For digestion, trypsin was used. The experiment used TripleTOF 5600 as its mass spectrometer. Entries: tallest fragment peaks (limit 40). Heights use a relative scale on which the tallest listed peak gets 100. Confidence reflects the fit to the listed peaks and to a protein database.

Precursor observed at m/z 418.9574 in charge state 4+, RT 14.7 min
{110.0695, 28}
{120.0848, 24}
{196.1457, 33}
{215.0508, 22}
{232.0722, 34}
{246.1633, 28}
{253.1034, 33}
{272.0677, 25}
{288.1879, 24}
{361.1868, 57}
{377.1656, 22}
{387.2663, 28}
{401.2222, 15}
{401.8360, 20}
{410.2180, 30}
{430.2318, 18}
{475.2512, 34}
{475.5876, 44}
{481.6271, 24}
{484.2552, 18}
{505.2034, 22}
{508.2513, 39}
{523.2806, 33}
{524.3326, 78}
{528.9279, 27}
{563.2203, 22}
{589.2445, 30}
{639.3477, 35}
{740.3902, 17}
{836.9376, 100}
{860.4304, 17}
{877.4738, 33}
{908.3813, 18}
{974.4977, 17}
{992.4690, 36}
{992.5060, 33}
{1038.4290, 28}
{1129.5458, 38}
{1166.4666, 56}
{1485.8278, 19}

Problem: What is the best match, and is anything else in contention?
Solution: AC[+57.0215]QIAHDHTDHVIR
Confidence: secure
Runners-up: none

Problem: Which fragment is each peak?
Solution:
  387.2663 y3+ +VIR
  524.3326 y4+ +H
  639.3477 y5+ +D
  740.3902 y6+ +T
  877.4738 y7+ +H
  992.5060 y8+ +D
  1129.5458 y9+ +H
  361.1868 y12++++ +QIA
  232.0722 b2+ +AC[+57.0215]
  860.4304 y7-NH3+
  430.2318 y7-H2O++
  974.4977 y8-H2O+
  110.0695 imm(H)